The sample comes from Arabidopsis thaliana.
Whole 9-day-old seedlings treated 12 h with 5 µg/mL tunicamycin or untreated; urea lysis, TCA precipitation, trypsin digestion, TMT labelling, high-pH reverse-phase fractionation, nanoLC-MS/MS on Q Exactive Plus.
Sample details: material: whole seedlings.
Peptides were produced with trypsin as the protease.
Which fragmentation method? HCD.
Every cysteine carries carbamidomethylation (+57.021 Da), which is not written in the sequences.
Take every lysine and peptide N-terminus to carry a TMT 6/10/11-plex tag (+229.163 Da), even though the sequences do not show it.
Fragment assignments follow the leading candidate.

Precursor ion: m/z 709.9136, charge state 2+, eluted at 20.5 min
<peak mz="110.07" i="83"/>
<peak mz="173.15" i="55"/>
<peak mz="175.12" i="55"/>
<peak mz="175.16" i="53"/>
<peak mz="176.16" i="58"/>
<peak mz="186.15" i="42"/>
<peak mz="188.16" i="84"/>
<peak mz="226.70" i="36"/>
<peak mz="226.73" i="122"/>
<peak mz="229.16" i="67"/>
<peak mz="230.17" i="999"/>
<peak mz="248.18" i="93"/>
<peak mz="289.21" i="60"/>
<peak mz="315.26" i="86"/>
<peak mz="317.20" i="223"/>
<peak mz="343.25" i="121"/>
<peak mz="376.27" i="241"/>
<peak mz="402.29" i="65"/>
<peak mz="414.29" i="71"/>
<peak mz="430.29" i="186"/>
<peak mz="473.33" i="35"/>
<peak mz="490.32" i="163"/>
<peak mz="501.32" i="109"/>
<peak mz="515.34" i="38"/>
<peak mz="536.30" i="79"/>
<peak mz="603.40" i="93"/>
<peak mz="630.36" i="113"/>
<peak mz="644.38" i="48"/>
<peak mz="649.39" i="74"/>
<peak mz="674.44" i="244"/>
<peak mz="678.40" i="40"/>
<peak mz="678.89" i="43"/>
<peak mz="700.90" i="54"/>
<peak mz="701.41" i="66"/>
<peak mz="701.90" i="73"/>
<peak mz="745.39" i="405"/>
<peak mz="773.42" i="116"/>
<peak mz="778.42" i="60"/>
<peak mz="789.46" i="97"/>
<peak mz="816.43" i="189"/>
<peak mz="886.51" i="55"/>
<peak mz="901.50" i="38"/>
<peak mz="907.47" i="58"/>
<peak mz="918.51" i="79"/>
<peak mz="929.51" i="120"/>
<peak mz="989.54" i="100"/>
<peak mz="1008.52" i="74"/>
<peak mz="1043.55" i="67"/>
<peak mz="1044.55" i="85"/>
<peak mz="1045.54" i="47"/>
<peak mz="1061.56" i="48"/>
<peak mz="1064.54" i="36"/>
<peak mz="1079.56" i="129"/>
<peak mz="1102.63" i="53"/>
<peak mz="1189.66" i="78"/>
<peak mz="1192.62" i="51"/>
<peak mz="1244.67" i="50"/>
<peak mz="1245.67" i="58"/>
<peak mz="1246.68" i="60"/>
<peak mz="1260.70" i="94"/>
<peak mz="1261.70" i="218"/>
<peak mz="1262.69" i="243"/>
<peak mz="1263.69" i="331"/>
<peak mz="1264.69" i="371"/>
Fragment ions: y1 +K at 376.27; y2 +N at 490.32; y3 +L at 603.40; y4 +A at 674.44; y5 +D at 789.46; y6 +E at 918.51; y7 +A at 989.54; y8 +L at 1102.63; b1 +S at 317.20; b2 +L at 430.29; b3 +A at 501.32; b4 +E at 630.36; b5 +D at 745.39; b6 +A at 816.43; b7 +L at 929.51; b8 +N at 1043.55; a1 at 289.21; a2 at 402.29; a3 at 473.33; a7 at 901.50; p-NH3 2+ at 701.41; cleaved tag at 230.17; p-NH3 2+ 13C at 701.90; b8 13C at 1044.55; b8 13C2 at 1045.54
Best match: SLAEDALNK
Confidence: 99%
Next best: -
Modifications: only the fixed ones
Molecular formula: C56[13C]8H109N13[15N]2O20
Calculated monoisotopic mass: 1417.8182 Da
Cleavages seen: 8 of 8
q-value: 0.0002
Residues the ladder does not order: none